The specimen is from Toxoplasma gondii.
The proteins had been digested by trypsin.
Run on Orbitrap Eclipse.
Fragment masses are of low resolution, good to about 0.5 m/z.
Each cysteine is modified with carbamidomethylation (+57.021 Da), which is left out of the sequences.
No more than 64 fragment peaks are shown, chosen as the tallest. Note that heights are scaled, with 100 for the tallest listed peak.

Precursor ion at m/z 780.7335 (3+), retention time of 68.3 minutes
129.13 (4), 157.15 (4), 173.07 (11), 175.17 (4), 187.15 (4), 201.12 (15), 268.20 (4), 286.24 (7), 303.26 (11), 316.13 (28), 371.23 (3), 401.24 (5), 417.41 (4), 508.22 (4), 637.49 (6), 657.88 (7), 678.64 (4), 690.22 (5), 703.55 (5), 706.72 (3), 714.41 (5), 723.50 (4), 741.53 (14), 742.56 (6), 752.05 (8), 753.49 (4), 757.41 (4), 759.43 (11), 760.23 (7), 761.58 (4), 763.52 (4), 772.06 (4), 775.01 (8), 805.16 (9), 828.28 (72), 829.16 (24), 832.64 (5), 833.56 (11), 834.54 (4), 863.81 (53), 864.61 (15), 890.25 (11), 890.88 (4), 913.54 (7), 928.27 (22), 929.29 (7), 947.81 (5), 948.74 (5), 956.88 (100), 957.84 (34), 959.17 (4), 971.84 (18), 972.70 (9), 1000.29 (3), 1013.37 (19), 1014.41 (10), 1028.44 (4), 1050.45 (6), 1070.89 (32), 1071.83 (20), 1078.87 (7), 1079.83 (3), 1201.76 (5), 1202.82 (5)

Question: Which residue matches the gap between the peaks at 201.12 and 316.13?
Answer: A difference of 115.01 is observed; it matches aspartate (D), residue mass 115.03.

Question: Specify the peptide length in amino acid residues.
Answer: 22 amino acid residues.

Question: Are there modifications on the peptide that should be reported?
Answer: No.

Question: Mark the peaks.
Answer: y1+ +R = 175.17, y4+ +MTT = 508.22, y5+ +E = 637.49, y7+ +PV = 833.56, y7++ = 417.41, y11+ = 1201.76, y15++ = 828.28, y16++ +A = 863.81, y17++ +E = 928.27, y18++ +G = 956.88, y19++ +L = 1013.37, y20++ +D = 1070.89, b2+ +AE = 201.12, b3+ +D = 316.13, y1-H2O+ = 157.15, a2+ = 173.07, p-H2O+++ = 775.01, y7+ iso1 = 834.54

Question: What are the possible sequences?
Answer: AEDLGEAPLSRPASIPVEMTTR (99%)

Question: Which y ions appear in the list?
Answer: y1, y4, y5, y7, y11, y15, y16, y17, y18, y19 and y20.